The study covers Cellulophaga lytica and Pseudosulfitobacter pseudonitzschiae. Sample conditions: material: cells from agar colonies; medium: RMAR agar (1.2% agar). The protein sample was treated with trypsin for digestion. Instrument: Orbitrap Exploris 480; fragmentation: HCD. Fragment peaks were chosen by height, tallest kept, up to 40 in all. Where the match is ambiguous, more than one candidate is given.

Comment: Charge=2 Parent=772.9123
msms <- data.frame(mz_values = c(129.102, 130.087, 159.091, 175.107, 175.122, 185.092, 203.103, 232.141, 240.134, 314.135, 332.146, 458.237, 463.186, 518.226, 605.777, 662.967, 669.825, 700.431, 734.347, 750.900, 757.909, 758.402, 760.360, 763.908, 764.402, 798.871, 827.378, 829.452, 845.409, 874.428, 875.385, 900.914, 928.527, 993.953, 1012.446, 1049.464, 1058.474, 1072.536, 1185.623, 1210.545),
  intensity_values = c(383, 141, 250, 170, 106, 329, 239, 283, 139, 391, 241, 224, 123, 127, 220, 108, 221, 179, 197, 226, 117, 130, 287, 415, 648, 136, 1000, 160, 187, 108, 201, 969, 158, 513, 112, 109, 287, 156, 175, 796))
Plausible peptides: {"STSGQRVEQVLQGR": 0.99}
Monoisotopic mass: 1543.8067 Da | Mass error: +2.2 ppm | Share of listed intensity explained: 21% | Taxon: Cellulophaga lytica | Measured neutral mass: 1543.810 Da | Residues whose order the peaks leave open: S1-R6, Q9-V10
Identified fragments:
  175.122 y1
  232.141 y2
  763.908 precursor-H2O²⁺
  764.402 precursor-NH3²⁺
  829.452 y7
  845.409 b8
  928.527 y8
  1072.536 b10
  1185.623 b11